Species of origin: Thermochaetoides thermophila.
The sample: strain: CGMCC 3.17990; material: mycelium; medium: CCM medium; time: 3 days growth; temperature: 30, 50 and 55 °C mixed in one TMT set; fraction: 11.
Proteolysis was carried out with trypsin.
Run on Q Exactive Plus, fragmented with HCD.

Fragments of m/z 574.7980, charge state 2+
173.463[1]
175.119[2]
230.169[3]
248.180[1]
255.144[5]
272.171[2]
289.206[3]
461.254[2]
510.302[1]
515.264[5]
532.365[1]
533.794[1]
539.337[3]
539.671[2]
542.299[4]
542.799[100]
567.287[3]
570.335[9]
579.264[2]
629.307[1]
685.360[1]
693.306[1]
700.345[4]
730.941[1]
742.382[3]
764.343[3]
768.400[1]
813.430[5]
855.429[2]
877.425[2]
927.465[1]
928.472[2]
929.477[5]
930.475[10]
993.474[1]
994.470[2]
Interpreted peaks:
175.119: y(1) +R
272.171: y(2) +P
570.335: y(5) +NAL
685.360: y(6) +D
579.264: b(3) +(tmt)-SM(ox)D
693.306: b(4) +N
764.343: b(5) +A
877.425: b(6) +L
255.144: y(2)-NH3
768.400: y(7)-CH4SO
515.264: b(3)-CH4SO
629.307: b(4)-CH4SO
700.345: b(5)-CH4SO
813.430: b(6)-CH4SO
289.206: a(1)
542.799: precursor-CH4SO^2+
230.169: intact tag
Candidate: (tmt)-SM(ox)DNALPR
Confidence: confident
Modified residues: a TMT 6/10/11-plex tag on the N-terminus and oxidation on M2; Molecular formula: C44[13C]4H82N13[15N]O16S; Precursor mass error: -3.8 ppm; Bonds covered: 6 of 7; Neutral mass: 1147.581 Da; Residues the ladder does not order: S1-M2